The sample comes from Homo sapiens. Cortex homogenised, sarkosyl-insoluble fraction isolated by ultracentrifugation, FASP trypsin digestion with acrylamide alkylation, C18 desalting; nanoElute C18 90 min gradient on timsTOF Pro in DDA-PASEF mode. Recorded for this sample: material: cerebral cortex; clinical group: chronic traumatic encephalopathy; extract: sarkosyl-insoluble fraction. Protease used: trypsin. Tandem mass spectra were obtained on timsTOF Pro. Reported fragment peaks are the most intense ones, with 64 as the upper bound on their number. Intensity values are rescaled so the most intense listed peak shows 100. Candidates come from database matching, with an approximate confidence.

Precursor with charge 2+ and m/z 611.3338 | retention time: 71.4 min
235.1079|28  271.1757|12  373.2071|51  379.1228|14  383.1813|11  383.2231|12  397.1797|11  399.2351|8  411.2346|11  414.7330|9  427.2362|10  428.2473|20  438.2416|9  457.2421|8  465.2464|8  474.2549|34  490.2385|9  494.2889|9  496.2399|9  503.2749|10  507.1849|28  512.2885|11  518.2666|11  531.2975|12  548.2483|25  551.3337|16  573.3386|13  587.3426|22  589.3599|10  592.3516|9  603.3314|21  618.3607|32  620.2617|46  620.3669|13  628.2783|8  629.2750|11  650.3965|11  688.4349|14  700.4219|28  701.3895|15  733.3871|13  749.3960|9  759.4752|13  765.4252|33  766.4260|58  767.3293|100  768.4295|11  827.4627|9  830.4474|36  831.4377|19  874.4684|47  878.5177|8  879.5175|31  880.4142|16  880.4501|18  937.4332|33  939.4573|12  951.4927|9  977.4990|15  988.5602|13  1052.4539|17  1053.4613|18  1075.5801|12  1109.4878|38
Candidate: FSLC[+71.0371]ILTPEK (confidence 99%)
Modifications: propionamide on C4
Formula: C56H92N12O16S
Monoisotopic mass: 1220.6475 Da
Error: +4.5 ppm
Matched intensity: 19%
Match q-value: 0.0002
Source protein: Myosin phosphatase Rho-interacting protein (MPRIP, Q6WCQ1)
Organism: Homo sapiens
Neutral mass: 1220.653 Da
Assigned peaks:
ion	m/z
y3	373.21
y7	874.47
y4	474.25
y6	700.42
b2	235.11
y5	587.34
b7-18	831.44